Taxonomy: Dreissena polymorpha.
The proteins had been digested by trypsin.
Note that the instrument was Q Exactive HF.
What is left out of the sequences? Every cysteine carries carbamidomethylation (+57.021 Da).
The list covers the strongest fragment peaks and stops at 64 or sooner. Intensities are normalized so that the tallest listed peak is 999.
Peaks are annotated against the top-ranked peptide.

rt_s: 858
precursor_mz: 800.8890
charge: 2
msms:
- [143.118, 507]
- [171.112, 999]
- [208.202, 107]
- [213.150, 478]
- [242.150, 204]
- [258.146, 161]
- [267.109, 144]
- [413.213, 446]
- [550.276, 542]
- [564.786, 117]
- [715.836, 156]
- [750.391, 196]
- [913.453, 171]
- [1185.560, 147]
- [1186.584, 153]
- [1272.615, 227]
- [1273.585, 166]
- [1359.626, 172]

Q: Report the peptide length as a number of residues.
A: Residue count: 15.

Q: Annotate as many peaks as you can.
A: 413.213 y3+ +HEK | 550.276 y4+ +H | 750.391 y6+ +SI | 913.453 y7+ +Y | 564.786 y9++ +SQ | 1185.560 y10+ +G | 1272.615 y11+ +S | 1359.626 y12+ +S | 715.836 y13++ +A | 171.112 b2+ +VA | 242.150 b3+ +A | 258.146 y2-H2O+ | 143.118 a2+ | 267.109 internal HE

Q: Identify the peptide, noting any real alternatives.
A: VAASSGSQYSIHHEK
Certainty: 99%